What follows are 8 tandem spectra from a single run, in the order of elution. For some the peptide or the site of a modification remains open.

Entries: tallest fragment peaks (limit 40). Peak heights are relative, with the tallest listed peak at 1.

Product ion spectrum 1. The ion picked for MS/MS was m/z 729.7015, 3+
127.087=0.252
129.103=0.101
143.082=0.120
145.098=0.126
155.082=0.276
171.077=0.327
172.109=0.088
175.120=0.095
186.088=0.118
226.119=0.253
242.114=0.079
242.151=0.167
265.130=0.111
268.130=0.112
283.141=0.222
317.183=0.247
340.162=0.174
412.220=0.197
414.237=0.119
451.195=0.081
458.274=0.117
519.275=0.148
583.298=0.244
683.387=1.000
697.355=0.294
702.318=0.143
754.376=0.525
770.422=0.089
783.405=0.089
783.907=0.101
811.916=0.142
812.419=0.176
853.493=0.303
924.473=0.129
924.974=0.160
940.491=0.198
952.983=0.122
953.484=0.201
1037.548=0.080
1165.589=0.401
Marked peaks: y3 +P(ox)GK at 317.183, y4 +P at 414.237, y7 +P(ox)P(ox)G at 697.355, y8 +G at 754.376, y12 at 1165.589, y12++ at 583.298, y16++ at 783.405, y17++ +G at 811.916, y19++ +PQ at 924.473, y20++ +G at 952.983, b2 +GP at 155.082, b3 +Q at 283.141, b4 +G at 340.162, y1-H2O at 129.103, b3-H2O at 265.130, b8-NH3 at 702.318, a2 at 127.087, P(ox)G-CO internal at 143.082, P(ox)G internal at 171.077, QG internal at 186.088, PQ internal at 226.119, P(ox)K internal at 242.151, P(ox)GP internal at 268.130, P(ox)GP(ox)K internal at 412.220, y16++ isotope at 783.907, y17++ isotope at 812.419, y19++ isotope at 924.974, y20++ isotope at 953.484
Best candidate: GPQGPQGPVGFP(ox)GP(ox)KGP(ox)P(ox)GPP(ox)GK (prob. 35%)

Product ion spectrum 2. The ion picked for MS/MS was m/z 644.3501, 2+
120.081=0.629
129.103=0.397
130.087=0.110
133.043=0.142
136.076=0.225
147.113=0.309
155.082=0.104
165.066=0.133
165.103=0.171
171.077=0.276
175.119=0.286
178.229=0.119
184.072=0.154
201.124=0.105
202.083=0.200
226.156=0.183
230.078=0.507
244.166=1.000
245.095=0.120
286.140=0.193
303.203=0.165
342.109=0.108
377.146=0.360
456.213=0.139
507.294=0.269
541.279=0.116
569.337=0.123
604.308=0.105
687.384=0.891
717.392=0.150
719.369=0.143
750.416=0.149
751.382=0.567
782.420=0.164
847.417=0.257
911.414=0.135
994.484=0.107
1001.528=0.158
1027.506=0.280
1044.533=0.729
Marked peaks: no assignments
Best candidate: no peptide assigned

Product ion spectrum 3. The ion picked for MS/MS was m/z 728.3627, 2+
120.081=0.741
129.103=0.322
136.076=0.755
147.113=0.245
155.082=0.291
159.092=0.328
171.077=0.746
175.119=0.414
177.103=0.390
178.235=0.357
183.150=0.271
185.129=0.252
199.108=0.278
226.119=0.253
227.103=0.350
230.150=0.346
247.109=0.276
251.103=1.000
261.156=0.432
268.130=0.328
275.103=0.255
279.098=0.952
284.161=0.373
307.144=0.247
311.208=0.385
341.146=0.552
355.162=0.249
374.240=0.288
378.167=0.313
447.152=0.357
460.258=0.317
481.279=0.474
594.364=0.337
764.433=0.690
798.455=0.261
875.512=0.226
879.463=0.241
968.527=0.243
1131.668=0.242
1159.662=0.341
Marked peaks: no assignments
Best candidate: no peptide assigned

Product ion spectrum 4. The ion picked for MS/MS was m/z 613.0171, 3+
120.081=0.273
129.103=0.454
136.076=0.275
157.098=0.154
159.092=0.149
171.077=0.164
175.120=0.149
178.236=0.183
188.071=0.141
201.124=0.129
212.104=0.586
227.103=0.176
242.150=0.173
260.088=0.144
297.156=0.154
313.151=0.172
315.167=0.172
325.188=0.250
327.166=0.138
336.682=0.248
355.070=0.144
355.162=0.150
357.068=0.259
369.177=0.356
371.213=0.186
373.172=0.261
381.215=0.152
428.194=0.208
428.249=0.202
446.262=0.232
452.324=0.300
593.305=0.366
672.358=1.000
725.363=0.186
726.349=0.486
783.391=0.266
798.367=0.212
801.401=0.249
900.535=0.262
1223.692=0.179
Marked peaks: y4 at 446.262, y6 +PE at 672.358, y6++ at 336.682, y7 +E at 801.401, y11 at 1223.692, b2 +(carb)-DT at 260.088, b3 +I at 373.172, y1-H2O at 129.103, y4-H2O at 428.249, y7-H2O at 783.391, b3-H2O at 355.162, IIKP internal at 452.324
Best candidate: (carb)-DTIIKPLLVEPEGLEK (prob. 35%)

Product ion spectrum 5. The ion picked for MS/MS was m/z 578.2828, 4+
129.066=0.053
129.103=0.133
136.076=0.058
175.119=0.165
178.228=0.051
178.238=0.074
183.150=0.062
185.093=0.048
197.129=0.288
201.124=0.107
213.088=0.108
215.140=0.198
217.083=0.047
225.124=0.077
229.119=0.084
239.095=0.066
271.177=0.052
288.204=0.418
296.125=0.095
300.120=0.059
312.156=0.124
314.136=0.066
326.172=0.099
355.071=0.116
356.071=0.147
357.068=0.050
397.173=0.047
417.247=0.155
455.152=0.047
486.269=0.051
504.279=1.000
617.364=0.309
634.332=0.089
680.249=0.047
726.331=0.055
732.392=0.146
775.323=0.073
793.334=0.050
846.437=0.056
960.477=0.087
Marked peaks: no assignments
Best candidate: no reliable match

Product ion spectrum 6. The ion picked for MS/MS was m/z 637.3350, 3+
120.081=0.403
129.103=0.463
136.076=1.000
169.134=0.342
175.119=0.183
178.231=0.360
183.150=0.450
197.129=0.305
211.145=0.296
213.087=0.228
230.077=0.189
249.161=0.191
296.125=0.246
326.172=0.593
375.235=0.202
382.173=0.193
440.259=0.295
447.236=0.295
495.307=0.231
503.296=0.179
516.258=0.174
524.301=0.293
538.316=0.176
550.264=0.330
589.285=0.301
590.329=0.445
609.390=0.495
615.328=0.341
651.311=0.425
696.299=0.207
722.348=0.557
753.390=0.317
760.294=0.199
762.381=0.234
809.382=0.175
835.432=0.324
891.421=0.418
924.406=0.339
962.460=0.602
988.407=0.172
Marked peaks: y1 +R at 175.119, y5 at 760.294, y7 +DL at 988.407, y5-CH4SO at 696.299, y6-CH4SO at 809.382, y7-CH4SO at 924.406, a2 at 249.161, immonium F at 120.081, immonium Y at 136.076
Best candidate: YLKPPIPLDLM(ox)MC(cam)FR (prob. 25%); else YLKPPIPLDLMM(ox)C(cam)FR (prob. 15%)
These differ only in where the modification sits.

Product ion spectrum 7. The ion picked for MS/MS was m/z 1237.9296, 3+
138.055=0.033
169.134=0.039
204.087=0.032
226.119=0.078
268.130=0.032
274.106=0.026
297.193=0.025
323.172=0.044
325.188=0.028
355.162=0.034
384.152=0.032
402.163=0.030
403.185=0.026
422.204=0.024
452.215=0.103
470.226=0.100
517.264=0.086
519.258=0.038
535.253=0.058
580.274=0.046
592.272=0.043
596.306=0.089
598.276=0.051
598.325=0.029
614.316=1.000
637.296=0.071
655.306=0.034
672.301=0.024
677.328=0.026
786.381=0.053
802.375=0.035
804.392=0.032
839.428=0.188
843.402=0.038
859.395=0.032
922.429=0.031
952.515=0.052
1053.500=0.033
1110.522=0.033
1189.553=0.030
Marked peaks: y4 at 517.264, y5 +P at 614.316, y7 +PQ at 839.428, y8 +L at 952.515, b3 +TGD at 274.106, b5 +AG at 402.163, b8 +PVG at 655.306, b11 +PP(ox)G at 922.429, b14 +PP(ox)G at 1189.553, y5-H2O at 596.306, b5-H2O at 384.152, b7-H2O at 580.274, b8-H2O at 637.296, PQ internal at 226.119, GPP(ox) internal at 268.130, PQP internal at 323.172, AGPV internal at 325.188, P(ox)GPPG internal at 422.204, P(ox)GPPS internal at 452.215, PP(ox)GPPG internal at 519.258, PP(ox)GPP(ox)G internal at 535.253
Best candidate: TGDAGPVGPP(ox)GPP(ox)GPPGPP(ox)GPPSAGFDFSFLPQPP(ox)QEK (prob. 15%); else TGDAGPVGPP(ox)GPP(ox)GPP(ox)GPPGPPSAGFDFSFLPQPP(ox)QEK (prob. 15%)
These differ only in where the modification sits.

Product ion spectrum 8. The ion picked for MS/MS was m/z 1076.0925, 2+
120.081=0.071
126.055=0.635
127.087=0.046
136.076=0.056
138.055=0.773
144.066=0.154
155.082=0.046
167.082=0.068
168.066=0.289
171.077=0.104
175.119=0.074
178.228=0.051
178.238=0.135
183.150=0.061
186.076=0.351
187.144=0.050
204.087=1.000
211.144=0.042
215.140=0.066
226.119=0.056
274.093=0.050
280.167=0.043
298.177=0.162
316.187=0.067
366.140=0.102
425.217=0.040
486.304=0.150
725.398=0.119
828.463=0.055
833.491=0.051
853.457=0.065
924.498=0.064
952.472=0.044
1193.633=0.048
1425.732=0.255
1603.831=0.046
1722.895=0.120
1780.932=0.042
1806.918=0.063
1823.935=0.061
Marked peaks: y6 at 828.463, y12 at 1425.732, y15 +PSL at 1722.895, b2 +TL at 215.140, b3 +T at 316.187, b3-H2O at 298.177, a2 at 187.144, immonium Y at 136.076
Best candidate: TLTLPSLPLNSADEIYELR(+6) (prob. 75%)

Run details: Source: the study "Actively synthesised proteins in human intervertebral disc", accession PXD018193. The sample originates from Homo sapiens. Sample details: material: annulus fibrosus; clinical group: adolescent idiopathic scoliosis (young, non-degenerated); treatment: ex vivo explant culture with heavy arginine and lysine in hypoxia (1% oxygen); time: 7 days; medium: arginine- and lysine-free alpha-MEM with 10% dialysed FBS, Arg6 and Lys4. The enzyme used for digestion was trypsin. Acquisition details: instrument Orbitrap Fusion Lumos, fragmentation HCD.